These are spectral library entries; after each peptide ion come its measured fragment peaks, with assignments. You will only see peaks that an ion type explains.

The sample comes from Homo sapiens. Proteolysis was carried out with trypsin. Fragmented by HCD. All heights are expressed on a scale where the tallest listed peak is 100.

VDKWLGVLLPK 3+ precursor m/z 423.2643
(129.102,74%) [y1-H2O+];
(130.086,6%) [y1-NH3+];
(147.113,19%) [y1+];
(159.092,11%) [immonium W];
(187.109,7%) [a2+];
(226.155,17%) [y2-H2O+];
(244.166,100%) [y2+];
(270.180,18%) [LGV internal];
(357.252,14%) [y3+];
(383.267,9%) [LGVL internal];
(430.211,11%) [DKW internal];
(456.264,6%) [b8++];
(470.334,10%) [y4+];
(529.281,9%) [b4+];
(569.408,4%) [y5+];
(626.427,17%) [y6+];
(699.383,9%) [b6+];
(739.507,7%) [y7+];
(925.582,7%) [y8+]
Conf.: confident

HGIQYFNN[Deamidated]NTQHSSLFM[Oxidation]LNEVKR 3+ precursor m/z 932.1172
(110.071,100%) [immonium H];
(120.081,23%) [immonium F];
(136.076,11%) [immonium Y];
(175.119,30%) [y1+];
(195.088,46%) [b2+];
(290.160,14%) [b3-H2O+];
(308.172,21%) [b3+];
(436.231,16%) [b4+];
(595.765,7%) [b10++];
(599.297,5%) [b5+];
(645.369,7%) [y5+];
(728.315,6%) [b12++];
(738.880,9%) [y12++];
(746.369,5%) [b6+];
(758.445,9%) [y6+];
(771.842,6%) [b13++];
(772.344,7%) [b13++ M+1];
(806.353,7%) [b14-H2O++];
(815.356,5%) [b14++];
(860.400,7%) [b7+];
(975.435,10%) [b8+];
(988.560,17%) [y8-CH4SO+];
(1052.562,7%) [y8+];
(1089.481,9%) [b9+];
(1101.638,9%) [y9-CH4SO+];
(1252.680,9%) [y10+];
(1297.150,8%) [y22-CH4SO++];
(1300.581,7%) [b11-H2O+];
(1301.591,11%) [b22-H2O++];
(1318.576,8%) [b11+];
(1319.581,10%) [b11+ M+1];
(1329.128,6%) [y22++];
(1339.712,11%) [y11+]
Conf.: probable
Could also be: HGIQYFN[Deamidated]NNTQHSSLFM[Oxidation]LNEVKR (unlikely); HGIQYFNNN[Deamidated]TQHSSLFM[Oxidation]LNEVKR (unlikely)